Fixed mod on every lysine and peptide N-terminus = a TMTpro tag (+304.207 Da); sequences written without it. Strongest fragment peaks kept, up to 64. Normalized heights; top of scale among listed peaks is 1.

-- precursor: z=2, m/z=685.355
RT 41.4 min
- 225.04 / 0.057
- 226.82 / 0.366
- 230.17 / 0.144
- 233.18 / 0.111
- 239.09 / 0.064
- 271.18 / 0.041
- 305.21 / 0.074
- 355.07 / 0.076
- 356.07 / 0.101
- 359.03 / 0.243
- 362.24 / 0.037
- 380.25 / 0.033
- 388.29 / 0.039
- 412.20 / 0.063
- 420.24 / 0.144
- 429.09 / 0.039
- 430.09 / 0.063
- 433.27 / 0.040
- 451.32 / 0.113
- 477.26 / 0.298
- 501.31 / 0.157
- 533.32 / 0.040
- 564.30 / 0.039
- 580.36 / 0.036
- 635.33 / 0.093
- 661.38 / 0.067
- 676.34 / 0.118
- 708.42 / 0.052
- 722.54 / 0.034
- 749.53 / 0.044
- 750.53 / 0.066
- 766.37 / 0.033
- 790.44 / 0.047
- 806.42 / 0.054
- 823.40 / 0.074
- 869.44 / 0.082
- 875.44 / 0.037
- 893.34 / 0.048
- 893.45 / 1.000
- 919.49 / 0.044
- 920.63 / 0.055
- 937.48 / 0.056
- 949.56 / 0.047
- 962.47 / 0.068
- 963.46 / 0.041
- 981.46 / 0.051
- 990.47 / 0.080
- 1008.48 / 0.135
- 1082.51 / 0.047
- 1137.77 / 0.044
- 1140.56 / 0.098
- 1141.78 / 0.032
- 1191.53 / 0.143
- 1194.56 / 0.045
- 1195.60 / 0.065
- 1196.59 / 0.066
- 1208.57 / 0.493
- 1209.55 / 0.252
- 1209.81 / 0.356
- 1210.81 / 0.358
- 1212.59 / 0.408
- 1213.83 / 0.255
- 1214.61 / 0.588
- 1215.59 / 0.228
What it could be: {"GN(+0.98)SAMGASTLR": "very strong"}
Modifications: deamidation on N2; Chemical formula: C49[13C]7H97N15[15N]2O20S; Bonds covered: 9 of 10; Organism: Bdellovibrio bacteriovorus; Order not fixed by the main ion series: A7-S8
Interpreted peaks: y8 = 806.42, y9 = 893.45, y10 = 1008.48, b1 = 362.24, b2 = 477.26, b3 = 564.30, b4 = 635.33, b5 = 766.37, b6 = 823.40, b8 = 981.46, b9 = 1082.51, b10 = 1195.60, y2-NH3 = 271.18, y9-H2O = 875.44, y10-H2O = 990.47, b8-H2O = 963.46, precursor-H2O²⁺ = 676.34, tag ion = 305.21

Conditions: Proteins were proteolysed with trypsin. Instrument for these spectra: Orbitrap Fusion Lumos.